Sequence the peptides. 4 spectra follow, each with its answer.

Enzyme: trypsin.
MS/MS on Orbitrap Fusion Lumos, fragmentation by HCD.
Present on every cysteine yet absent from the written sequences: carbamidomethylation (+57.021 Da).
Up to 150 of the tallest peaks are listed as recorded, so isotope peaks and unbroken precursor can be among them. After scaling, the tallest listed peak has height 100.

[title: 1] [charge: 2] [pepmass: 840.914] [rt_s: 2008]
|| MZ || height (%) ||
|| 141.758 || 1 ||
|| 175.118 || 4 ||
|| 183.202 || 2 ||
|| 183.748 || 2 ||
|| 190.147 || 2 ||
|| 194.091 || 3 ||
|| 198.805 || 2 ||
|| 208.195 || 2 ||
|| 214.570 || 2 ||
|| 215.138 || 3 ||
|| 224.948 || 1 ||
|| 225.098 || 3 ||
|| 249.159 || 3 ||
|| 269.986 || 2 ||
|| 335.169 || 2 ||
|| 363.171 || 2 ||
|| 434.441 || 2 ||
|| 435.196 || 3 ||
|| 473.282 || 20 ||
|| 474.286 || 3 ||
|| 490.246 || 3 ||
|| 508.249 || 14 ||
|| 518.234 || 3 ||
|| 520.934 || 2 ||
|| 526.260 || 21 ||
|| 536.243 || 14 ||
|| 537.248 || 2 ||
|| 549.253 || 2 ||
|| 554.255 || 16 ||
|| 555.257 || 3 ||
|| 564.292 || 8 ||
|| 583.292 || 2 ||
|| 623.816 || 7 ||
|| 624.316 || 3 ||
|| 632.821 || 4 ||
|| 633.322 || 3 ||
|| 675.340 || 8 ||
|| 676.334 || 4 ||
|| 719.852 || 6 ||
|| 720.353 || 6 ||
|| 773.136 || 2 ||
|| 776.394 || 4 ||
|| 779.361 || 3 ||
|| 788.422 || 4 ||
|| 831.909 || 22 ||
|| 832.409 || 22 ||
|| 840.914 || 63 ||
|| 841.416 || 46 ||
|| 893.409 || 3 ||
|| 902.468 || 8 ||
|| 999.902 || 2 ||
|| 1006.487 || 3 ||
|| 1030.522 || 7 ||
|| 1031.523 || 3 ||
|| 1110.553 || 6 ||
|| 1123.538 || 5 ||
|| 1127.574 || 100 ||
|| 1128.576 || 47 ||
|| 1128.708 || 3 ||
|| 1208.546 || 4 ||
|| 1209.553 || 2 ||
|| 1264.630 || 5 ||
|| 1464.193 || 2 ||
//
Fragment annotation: 175.118 y1 | 473.282 y4 | 675.340 y6 | 788.422 y7 | 902.468 y8 | 1030.522 y9 | 1127.574 y10 | 564.292 y10^2 | 1264.630 y11 | 632.821 y11^2 | 676.334 y12^2 | 719.852 y13^2 | 776.394 y14^2 | 554.255 b5 | 779.361 b7 | 893.409 b8 | 1006.487 b9 | 1208.546 b11 | 1110.553 y10-NH3 | 623.816 y11-H2O^2 | 536.243 b5-H2O | 215.138 a2 | 526.260 a5 | 831.909 precursor-H2O^2 | 840.914 precursor^2 | 225.098 int SH | 474.286 y4 13C | 537.248 b5-H2O 13C | 555.257 b5 13C | 624.316 y11-H2O^2 13C | 633.322 y11^2 13C | 720.353 y13^2 13C | 832.409 precursor-H2O^2 13C | 841.416 precursor^2 13C | 1031.523 y9 13C | 1128.576 y10 13C | 1209.553 b11 13C
Candidates, best first:
1. ELSSHPQNLSDGQIR | almost certain, 99%
Chemical formula: C69H113N23O26
Share of listed intensity explained: 88%

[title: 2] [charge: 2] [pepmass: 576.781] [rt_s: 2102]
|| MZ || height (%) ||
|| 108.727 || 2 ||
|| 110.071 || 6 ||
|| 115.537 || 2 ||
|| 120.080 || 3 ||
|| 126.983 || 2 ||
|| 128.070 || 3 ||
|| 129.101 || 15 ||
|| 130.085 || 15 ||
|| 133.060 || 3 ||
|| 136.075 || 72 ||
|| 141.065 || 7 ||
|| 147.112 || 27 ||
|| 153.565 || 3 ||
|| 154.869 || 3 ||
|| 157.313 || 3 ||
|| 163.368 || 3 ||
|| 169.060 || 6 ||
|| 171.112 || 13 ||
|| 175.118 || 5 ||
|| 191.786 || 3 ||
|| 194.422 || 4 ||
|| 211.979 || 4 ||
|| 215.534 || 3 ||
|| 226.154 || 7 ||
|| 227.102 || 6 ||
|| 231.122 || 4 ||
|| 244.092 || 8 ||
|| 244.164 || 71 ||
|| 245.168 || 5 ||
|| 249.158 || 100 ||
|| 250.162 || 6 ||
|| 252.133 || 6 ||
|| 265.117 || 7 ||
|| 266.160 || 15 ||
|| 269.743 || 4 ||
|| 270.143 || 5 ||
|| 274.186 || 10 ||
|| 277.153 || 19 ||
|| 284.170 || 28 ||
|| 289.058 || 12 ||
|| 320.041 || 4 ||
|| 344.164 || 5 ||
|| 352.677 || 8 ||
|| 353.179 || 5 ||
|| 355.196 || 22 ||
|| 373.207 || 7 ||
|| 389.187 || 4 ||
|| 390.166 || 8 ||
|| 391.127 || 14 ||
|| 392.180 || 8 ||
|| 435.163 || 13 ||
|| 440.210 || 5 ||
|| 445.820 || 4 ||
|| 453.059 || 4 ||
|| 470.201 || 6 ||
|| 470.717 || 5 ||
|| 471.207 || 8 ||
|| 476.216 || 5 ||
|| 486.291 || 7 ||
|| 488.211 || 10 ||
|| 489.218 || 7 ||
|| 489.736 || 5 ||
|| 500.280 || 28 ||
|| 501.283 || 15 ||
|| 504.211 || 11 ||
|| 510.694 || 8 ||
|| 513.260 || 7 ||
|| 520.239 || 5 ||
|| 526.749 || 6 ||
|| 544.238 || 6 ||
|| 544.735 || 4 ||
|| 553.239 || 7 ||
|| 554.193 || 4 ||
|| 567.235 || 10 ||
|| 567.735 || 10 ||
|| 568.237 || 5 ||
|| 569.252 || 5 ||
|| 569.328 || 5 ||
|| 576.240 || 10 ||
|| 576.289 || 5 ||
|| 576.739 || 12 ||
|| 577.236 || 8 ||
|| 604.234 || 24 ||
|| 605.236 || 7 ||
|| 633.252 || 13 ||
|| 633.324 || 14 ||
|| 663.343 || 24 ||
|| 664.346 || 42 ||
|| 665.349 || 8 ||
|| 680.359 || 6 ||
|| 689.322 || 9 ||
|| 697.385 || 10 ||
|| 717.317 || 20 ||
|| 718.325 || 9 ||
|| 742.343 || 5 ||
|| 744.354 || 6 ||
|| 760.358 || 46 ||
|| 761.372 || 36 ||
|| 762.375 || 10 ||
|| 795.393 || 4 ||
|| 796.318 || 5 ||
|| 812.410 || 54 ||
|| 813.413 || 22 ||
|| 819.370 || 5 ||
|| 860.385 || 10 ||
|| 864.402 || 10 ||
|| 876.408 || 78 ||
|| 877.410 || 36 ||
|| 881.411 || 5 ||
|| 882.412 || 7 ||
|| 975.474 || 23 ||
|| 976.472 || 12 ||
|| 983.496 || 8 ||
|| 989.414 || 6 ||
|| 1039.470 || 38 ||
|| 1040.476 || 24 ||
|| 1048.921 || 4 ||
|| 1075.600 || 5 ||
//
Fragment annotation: 147.112 y1 | 244.164 y2 | 373.207 y3 | 486.291 y4 | 633.324 y5 | 876.408 y7 | 1039.470 y8 | 277.153 b2 | 392.180 b3 | 520.239 b4 | 129.101 y1-H2O | 130.085 y1-NH3 | 226.154 y2-H2O | 355.196 y3-H2O | 569.328 y5-CH4SO | 697.385 y6-CH4SO | 744.354 y6-NH3 | 812.410 y7-CH4SO | 975.474 y8-CH4SO | 249.158 a2 | 227.102 int EP | 244.092 int DQ | 389.187 int QM(+15.99)L | 390.166 int M(+15.99)LE | 391.127 int DQM(+15.99) | 504.211 int DQM(+15.99)L | 554.193 int YDQM(+15.99) | 136.075 imm. Y | 245.168 y2 13C | 250.162 a2 13C | 813.413 y7-CH4SO 13C | 877.410 y7 13C | 976.472 y8-CH4SO 13C | 1040.476 y8 13C
Candidates, best first:
1. LYDQM(+15.99)LEPK | almost certain, 99%
Chemical formula: C51H81N11O17S
Share of listed intensity explained: 51%

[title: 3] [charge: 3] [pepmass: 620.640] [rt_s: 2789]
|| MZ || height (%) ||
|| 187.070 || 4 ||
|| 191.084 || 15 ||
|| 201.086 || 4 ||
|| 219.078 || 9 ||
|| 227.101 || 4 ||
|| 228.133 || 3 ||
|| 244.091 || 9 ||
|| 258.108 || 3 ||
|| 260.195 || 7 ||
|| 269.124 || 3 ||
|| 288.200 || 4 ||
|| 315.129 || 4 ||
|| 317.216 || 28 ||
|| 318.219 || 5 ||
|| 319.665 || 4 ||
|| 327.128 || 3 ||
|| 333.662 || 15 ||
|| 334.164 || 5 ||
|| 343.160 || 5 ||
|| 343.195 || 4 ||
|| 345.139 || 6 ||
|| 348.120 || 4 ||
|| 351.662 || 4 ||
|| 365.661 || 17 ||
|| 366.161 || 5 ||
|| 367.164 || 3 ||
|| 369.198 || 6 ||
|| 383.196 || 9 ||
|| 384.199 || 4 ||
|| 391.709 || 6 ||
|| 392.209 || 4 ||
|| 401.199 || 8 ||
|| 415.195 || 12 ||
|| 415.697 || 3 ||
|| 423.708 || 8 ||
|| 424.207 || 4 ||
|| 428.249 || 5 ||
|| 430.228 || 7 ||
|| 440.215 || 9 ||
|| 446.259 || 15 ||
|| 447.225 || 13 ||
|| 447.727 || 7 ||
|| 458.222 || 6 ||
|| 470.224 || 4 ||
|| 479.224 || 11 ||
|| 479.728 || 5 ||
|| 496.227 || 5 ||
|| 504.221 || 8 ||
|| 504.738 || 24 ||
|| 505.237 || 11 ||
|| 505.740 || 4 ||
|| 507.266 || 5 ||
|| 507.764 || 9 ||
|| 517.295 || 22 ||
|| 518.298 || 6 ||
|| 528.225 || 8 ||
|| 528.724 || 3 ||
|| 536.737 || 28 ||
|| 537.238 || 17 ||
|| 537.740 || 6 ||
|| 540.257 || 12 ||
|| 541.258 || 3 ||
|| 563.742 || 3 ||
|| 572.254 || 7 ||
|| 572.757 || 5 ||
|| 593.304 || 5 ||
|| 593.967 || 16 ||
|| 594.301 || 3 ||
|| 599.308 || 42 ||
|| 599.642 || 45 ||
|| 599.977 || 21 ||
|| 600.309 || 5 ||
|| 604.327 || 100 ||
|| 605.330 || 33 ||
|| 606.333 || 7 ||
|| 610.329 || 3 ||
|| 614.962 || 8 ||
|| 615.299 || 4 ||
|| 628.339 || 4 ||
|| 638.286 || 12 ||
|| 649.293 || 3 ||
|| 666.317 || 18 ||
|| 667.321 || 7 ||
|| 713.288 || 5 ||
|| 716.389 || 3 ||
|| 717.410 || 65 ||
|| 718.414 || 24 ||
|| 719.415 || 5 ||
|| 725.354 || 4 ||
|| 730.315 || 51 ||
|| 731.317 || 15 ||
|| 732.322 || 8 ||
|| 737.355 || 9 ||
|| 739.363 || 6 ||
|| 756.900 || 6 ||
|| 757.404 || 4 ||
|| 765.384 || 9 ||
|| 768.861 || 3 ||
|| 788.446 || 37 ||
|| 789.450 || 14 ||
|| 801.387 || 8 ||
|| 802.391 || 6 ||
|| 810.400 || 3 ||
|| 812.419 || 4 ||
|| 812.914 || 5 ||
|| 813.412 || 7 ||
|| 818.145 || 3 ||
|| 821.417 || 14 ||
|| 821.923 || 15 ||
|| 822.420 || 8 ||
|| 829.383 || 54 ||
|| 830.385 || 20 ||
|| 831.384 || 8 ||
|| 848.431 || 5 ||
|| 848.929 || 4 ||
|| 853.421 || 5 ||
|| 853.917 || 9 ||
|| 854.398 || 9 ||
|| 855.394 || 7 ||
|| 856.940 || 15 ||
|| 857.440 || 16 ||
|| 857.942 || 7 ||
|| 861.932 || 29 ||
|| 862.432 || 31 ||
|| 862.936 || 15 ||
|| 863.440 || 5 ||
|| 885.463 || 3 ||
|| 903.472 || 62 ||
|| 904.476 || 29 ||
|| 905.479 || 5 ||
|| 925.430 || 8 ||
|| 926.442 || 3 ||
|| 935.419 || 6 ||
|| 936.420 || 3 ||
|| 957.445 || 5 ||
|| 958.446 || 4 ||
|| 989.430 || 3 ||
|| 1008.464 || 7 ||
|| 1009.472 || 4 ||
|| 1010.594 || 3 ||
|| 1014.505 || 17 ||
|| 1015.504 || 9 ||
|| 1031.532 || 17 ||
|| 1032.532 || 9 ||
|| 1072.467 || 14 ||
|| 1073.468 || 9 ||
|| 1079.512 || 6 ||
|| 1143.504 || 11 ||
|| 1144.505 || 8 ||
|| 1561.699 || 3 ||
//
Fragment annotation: 260.195 y2 | 317.216 y3 | 446.259 y4 | 517.295 y5 | 604.327 y6 | 717.410 y7 | 788.446 y8 | 903.472 y9 | 1031.532 y10 | 756.900 y14^2 | 821.417 y15^2 | 856.940 y16^2 | 219.078 b2 | 348.120 b3 | 504.221 b4 | 730.315 b6 | 365.661 b6^2 | 829.383 b7 | 415.195 b7^2 | 957.445 b8 | 479.224 b8^2 | 1072.467 b9 | 536.737 b9^2 | 1143.504 b10 | 572.254 b10^2 | 428.249 y4-H2O | 885.463 y9-H2O | 1014.505 y10-NH3 | 507.266 y10-H2O^2 | 812.419 y15-H2O^2 | 812.914 y15-NH3^2 | 848.431 y16-NH3^2 | 666.317 b6-CH4SO | 713.288 b6-NH3 | 765.384 b7-CH4SO | 470.224 b8-H2O^2 | 1008.464 b9-CH4SO | 528.225 b9-NH3^2 | 1079.512 b10-CH4SO | 563.742 b10-NH3^2 | 191.084 a2 | 801.387 a7 | 599.308 precursor-CH4SO^3 | 614.962 precursor-NH3^3 | 187.070 int DA | 201.086 int AE | 227.101 int PE | 228.133 int VQ | 244.091 int QD | 258.108 int AEG | 315.129 int QDA | 343.160 int VQD | 343.195 int ALSA | 345.139 int SAEG | 401.199 int LSAE | 318.219 y3 13C | 366.161 b6^2 13C | 415.697 b7^2 13C | 479.728 b8^2 13C | 518.298 y5 13C | 528.724 b9-NH3^2 13C | 537.238 b9^2 13C | 537.740 b9^2 13C2 | 572.757 b10^2 13C | 599.642 precursor-CH4SO^3 13C | 599.977 precursor-CH4SO^3 13C2 | 600.309 precursor-CH4SO^3 13C3 | 605.330 y6 13C | 606.333 y6 13C2 | 615.299 precursor-NH3^3 13C | 667.321 b6-CH4SO 13C | 718.414 y7 13C | 719.415 y7 13C2 | 731.317 b6 13C | 732.322 b6 13C2 | 757.404 y14^2 13C | 789.450 y8 13C | 802.391 a7 13C | 813.412 y15-NH3^2 13C | 821.923 y15^2 13C | 822.420 y15^2 13C2 | 830.385 b7 13C | 831.384 b7 13C2 | 848.929 y16-NH3^2 13C | 857.440 y16^2 13C | 857.942 y16^2 13C2 | 904.476 y9 13C | 905.479 y9 13C2 | 958.446 b8 13C | 1009.472 b9-CH4SO 13C | 1015.504 y10-NH3 13C | 1032.532 y10 13C | 1073.468 b9 13C | 1144.505 b10 13C
Candidates, best first:
1. M(+15.99)AERPEVQDALSAEGLK | almost certain, 99%
Chemical formula: C77H130N22O29S
Share of listed intensity explained: 76%

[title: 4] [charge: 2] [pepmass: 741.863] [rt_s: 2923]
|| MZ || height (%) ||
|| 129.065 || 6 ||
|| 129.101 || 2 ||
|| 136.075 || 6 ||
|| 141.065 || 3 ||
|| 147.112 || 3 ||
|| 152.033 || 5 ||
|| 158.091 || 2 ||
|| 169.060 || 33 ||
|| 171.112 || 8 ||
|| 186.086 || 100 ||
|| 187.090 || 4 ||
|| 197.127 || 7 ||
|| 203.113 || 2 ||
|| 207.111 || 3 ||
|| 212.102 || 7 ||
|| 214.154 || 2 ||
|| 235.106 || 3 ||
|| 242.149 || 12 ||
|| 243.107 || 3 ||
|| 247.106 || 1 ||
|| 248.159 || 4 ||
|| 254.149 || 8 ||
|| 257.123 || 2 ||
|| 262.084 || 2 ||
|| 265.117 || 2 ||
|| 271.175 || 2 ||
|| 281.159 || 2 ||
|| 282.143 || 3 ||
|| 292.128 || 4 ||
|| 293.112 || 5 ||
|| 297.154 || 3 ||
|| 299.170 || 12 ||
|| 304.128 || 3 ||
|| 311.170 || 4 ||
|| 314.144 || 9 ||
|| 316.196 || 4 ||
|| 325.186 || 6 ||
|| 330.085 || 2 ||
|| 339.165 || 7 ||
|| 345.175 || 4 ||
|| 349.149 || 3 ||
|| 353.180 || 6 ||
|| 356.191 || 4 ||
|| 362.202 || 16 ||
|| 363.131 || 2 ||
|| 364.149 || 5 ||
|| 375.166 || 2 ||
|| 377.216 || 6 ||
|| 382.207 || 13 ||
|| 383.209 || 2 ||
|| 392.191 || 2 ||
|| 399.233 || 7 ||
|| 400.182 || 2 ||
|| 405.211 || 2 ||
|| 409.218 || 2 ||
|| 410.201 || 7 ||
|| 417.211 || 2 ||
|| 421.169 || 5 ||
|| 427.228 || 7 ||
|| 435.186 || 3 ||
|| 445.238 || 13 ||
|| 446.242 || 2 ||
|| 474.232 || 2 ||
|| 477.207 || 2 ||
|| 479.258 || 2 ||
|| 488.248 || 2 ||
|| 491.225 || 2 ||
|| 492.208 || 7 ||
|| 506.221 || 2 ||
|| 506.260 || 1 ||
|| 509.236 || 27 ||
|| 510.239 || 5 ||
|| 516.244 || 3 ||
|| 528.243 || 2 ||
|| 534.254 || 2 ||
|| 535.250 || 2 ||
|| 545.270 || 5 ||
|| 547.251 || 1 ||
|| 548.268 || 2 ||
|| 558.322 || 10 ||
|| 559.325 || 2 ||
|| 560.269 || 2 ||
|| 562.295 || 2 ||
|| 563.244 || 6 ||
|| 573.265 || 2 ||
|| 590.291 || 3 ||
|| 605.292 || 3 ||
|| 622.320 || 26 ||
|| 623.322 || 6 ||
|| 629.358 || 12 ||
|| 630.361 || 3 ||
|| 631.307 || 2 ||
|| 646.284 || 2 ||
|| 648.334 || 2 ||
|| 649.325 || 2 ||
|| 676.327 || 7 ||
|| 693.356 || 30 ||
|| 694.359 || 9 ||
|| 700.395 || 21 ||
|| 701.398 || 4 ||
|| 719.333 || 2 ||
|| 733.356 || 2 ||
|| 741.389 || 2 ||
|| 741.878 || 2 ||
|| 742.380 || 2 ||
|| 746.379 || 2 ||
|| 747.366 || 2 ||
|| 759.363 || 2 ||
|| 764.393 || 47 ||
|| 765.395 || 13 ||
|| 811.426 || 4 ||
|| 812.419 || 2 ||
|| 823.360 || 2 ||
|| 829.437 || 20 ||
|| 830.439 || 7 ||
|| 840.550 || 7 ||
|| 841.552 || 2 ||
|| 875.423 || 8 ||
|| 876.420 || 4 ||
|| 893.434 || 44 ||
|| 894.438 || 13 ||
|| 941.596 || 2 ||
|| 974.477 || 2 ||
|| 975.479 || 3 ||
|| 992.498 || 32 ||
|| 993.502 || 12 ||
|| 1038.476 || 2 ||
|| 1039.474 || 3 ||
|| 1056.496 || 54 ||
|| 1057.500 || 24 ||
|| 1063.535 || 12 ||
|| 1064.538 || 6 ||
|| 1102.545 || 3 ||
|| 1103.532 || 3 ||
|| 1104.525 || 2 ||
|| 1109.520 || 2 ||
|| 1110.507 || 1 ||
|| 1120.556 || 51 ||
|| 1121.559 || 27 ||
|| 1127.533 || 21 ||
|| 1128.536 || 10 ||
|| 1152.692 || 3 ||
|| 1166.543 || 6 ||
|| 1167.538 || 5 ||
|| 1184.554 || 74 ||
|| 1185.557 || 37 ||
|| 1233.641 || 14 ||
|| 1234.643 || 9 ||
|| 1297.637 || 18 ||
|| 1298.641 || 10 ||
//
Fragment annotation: 147.112 y1 | 248.159 y2 | 362.202 y3 | 509.236 y4 | 622.320 y5 | 693.356 y6 | 764.393 y7 | 893.434 y8 | 1056.496 y9 | 1127.533 y10 | 1184.554 y11 | 1297.637 y12 | 649.325 y12^2 | 186.086 b2 | 299.170 b3 | 356.191 b4 | 427.228 b5 | 590.291 b6 | 719.333 b7 | 129.101 y1-H2O | 345.175 y3-NH3 | 445.238 y4-CH4SO | 491.225 y4-H2O | 492.208 y4-NH3 | 558.322 y5-CH4SO | 605.292 y5-NH3 | 629.358 y6-CH4SO | 676.327 y6-NH3 | 700.395 y7-CH4SO | 746.379 y7-H2O | 747.366 y7-NH3 | 829.437 y8-CH4SO | 875.423 y8-H2O | 992.498 y9-CH4SO | 1039.474 y9-NH3 | 1063.535 y10-CH4SO | 1109.520 y10-H2O | 1110.507 y10-NH3 | 1120.556 y11-CH4SO | 1166.543 y11-H2O | 1233.641 y12-CH4SO | 169.060 b2-NH3 | 281.159 b3-H2O | 282.143 b3-NH3 | 339.165 b4-NH3 | 409.218 b5-H2O | 410.201 b5-NH3 | 573.265 b6-NH3 | 158.091 a2 | 271.175 a3 | 399.233 a5 | 562.295 a6 | 733.356 precursor-NH3^2 | 129.065 int GA | 171.112 int IG | 207.111 int AY-CO | 214.154 int QI-CO | 235.106 int AY | 242.149 int QI | 262.084 int M(+15.99)N | 265.117 int YE-CO | 292.128 int GAY | 293.112 int YE | 363.131 int M(+15.99)NT | 364.149 int AYE | 375.166 int LM(+15.99)N | 405.211 int IGAY | 421.169 int GAYE | 435.186 int AYEA | 136.075 imm. Y | 187.090 b2 13C | 446.242 y4-CH4SO 13C | 510.239 y4 13C | 559.325 y5-CH4SO 13C | 623.322 y5 13C | 630.361 y6-CH4SO 13C | 694.359 y6 13C | 701.398 y7-CH4SO 13C | 765.395 y7 13C | 830.439 y8-CH4SO 13C | 876.420 y8-H2O 13C | 894.438 y8 13C | 993.502 y9-CH4SO 13C | 1057.500 y9 13C | 1064.538 y10-CH4SO 13C | 1121.559 y11-CH4SO 13C | 1128.536 y10 13C | 1167.538 y11-H2O 13C | 1185.557 y11 13C | 1234.643 y12-CH4SO 13C | 1298.641 y12 13C
Candidates, best first:
1. GQIGAYEAALM(+15.99)NTK | almost certain, 99%
Chemical formula: C63H103N17O22S
Share of listed intensity explained: 85%